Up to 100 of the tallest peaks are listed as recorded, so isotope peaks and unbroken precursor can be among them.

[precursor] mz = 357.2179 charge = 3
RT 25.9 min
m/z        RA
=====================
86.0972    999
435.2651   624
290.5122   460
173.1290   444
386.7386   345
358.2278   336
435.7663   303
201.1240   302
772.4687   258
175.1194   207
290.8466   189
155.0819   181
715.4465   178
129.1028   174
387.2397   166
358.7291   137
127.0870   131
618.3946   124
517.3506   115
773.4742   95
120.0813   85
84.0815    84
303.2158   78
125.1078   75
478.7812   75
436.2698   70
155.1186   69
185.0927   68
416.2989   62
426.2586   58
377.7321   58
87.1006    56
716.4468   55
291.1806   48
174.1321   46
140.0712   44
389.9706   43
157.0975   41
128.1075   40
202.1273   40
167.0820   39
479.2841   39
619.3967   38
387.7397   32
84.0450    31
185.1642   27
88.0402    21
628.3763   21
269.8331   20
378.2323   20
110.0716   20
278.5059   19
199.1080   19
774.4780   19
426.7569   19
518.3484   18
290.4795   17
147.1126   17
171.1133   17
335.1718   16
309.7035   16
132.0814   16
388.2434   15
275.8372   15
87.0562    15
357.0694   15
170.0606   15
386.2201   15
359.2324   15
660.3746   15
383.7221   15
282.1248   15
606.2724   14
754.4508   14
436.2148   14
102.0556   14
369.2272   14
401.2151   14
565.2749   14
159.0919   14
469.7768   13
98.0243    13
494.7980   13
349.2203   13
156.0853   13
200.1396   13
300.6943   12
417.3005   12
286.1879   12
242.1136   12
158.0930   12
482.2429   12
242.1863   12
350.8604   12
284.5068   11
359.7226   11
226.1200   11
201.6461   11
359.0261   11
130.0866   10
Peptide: LSPGPTTLKR
Est. probability: 99%
Modified residues: none; Chemical formula: C47H84N14O14; Calculated mass: 1068.6291 Da; Error: +2.5 ppm; Intensity explained: 80%; Protein match: Ataxin-7-like protein 2 (ATXN7L2, Q5T6C5); Protein positions: 574-583; Precursor neutral mass: 1068.632 Da; Order not fixed by the main ion series: none
Identified fragments: 175.1194 [y1], 303.2158 [y2], 416.2989 [y3], 517.3506 [y4], 618.3946 [y5], 309.7035 [y5 2+], 715.4465 [y6], 772.4687 [y7], 386.7386 [y7 2+], 435.2651 [y8 2+], 290.5122 [y8 3+], 478.7812 [y9 2+], 201.1240 [b2], 158.0930 [y1-NH3], 286.1879 [y2-NH3], 200.1396 [y3-NH3 2+], 300.6943 [y5-H2O 2+], 349.2203 [y6-H2O 2+], 377.7321 [y7-H2O 2+], 426.2586 [y8-H2O 2+], 469.7768 [y9-H2O 2+], 173.1290 [a2], 127.0870 [PG-CO internal], 155.0819 [PG internal], 157.0975 [SP-CO internal], 167.0820 [SP-H2O internal], 171.1133 [PT-CO internal], 185.0927 [SP internal], 199.1080 [PT internal], 242.1136 [SPG internal], 242.1863 [LK internal], 84.0815 [imm(K-NH3)], 86.0972 [imm(L/I)], 87.1006 [imm(L/I) isotope], 156.0853 [PG internal isotope], 174.1321 [a2 isotope], 202.1273 [b2 isotope], 290.8466 [y8 3+ isotope], 291.1806 [y8 3+ 2nd isotope], 378.2323 [y7-H2O 2+ isotope], 387.2397 [y7 2+ isotope], 387.7397 [y7 2+ 2nd isotope], 388.2434 [y7 2+ 3rd isotope], 417.3005 [y3 isotope], 426.7569 [y8-H2O 2+ isotope], 435.7663 [y8 2+ isotope], 436.2698 [y8 2+ 2nd isotope], 479.2841 [y9 2+ isotope], 619.3967 [y5 isotope], 716.4468 [y6 isotope], 773.4742 [y7 isotope], 774.4780 [y7 2nd isotope]

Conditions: Sample origin: Homo sapiens. The sample was digested using trypsin. Fragmentation by HCD.